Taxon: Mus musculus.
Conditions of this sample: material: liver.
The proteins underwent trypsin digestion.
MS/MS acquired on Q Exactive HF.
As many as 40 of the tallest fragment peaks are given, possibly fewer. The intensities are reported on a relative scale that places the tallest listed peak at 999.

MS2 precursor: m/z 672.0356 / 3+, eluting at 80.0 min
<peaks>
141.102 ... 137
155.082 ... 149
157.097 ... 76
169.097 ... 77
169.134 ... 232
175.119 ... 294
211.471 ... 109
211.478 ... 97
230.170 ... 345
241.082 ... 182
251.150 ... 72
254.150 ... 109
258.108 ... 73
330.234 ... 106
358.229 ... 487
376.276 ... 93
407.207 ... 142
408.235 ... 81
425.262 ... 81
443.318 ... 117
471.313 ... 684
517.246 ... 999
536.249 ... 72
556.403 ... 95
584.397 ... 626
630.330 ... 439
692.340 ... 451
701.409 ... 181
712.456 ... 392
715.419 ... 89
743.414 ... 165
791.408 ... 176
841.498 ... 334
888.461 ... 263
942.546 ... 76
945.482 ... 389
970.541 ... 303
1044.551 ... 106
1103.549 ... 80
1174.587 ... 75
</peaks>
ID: [TMT6plex]-QLLQEEVGPVGVETMR
Confidence: near certain
Calculated mass: 2013.0768 Da
Mass error: +4.1 ppm
Matched intensity: 65%
Species: Mus musculus
Residues the ladder does not order: G11-V12, T14-M15
Peak labels:
int GP	155.082
int VG	157.097
y1+	175.119
intact tag	230.170
int VGP	254.150
int QE	258.108
a1+	330.234
b1+	358.229
y3+	407.207
a2+	443.318
b2+	471.313
y4+	536.249
a3+	556.403
b3+	584.397
y6+	692.340
b4+	712.456
y7+	791.408
b5+	841.498
y8+	888.461
a6+	942.546
y9+	945.482
b6+	970.541
y10+	1044.551
Looks chimeric with: [TMT6plex]-GDDLLPAGTEDYIHIR/3 at m/z 672.02, with y3+ 425.262, b3+ 517.246, b4+ 630.330, y5+ 701.409, b5+ 743.414, y9+ 1103.549, y10+ 1174.587